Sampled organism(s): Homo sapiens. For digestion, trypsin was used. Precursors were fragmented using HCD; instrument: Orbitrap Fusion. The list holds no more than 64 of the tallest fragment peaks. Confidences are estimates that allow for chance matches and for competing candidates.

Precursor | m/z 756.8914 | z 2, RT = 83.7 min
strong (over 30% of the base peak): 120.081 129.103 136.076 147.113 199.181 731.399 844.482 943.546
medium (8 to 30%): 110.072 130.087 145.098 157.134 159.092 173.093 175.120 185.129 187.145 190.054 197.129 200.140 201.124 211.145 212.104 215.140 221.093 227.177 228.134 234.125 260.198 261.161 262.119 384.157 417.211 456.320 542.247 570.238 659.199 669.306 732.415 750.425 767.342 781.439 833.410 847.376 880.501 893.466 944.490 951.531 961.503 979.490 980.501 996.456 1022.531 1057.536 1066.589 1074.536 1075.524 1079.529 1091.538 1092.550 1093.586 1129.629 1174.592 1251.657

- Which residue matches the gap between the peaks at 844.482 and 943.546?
  For a gap of 99.064, the match is valine (V), with residue mass 99.068.

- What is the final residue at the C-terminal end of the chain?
  That is lysine (K).

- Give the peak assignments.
  - y1-H2O, 129.103
- y1-NH3, 130.087
- Y immonium, 136.076
- y1, 147.113
- W immonium, 159.092
- b2, 221.093
- b3, 384.157
- a4, 542.247
- b4, 570.238
- b5, 669.306
- y7, 731.399
- y8, 844.482
- y9, 943.546
- y10, 1129.629

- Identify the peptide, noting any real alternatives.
  #1 YGYWVIGLEEGVK [0.99]

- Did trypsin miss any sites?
  Missed sites: 0.

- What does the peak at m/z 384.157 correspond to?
  The annotation at m/z 384.157 is b3, which stands for the first 3 residues (YGY), charge 1+.

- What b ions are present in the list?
  b2, b3, b4 and b5.

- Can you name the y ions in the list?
  y1, y7, y8, y9 and y10.